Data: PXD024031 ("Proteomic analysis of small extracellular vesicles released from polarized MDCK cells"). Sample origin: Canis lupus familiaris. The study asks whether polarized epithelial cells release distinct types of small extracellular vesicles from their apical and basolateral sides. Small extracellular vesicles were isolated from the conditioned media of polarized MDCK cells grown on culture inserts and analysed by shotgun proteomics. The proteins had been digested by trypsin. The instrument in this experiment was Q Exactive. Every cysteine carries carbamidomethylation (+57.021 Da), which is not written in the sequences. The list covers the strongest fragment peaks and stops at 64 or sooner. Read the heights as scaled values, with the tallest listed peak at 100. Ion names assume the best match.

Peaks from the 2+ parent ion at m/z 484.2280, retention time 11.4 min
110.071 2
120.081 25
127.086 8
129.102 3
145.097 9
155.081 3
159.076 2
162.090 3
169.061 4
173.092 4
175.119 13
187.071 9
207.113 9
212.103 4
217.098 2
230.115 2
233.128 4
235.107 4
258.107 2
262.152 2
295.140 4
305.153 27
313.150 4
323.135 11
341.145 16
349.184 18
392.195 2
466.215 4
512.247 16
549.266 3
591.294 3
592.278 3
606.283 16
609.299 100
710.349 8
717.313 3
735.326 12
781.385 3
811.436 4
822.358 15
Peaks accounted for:
m/z 145.097: AT-CO internal
m/z 155.081: AT-H2O internal
m/z 159.076: a2
m/z 169.061: b2-H2O
m/z 173.092: AT internal
m/z 175.119: y1
m/z 187.071: b2
m/z 230.115: a3
m/z 258.107: b3
m/z 262.152: y2
m/z 305.153: y5^2
m/z 341.145: b4-H2O
m/z 349.184: y3
m/z 512.247: y4
m/z 591.294: y5-H2O
m/z 592.278: y5-NH3
m/z 609.299: y5
m/z 710.349: y6
m/z 781.385: y7
Best candidate: EGATPYSSR
Reliability: very high
Alternative assignments: none
Precursor mass error: +0.8 ppm | Matched intensity: 63% | Bonds covered: 7 of 8 | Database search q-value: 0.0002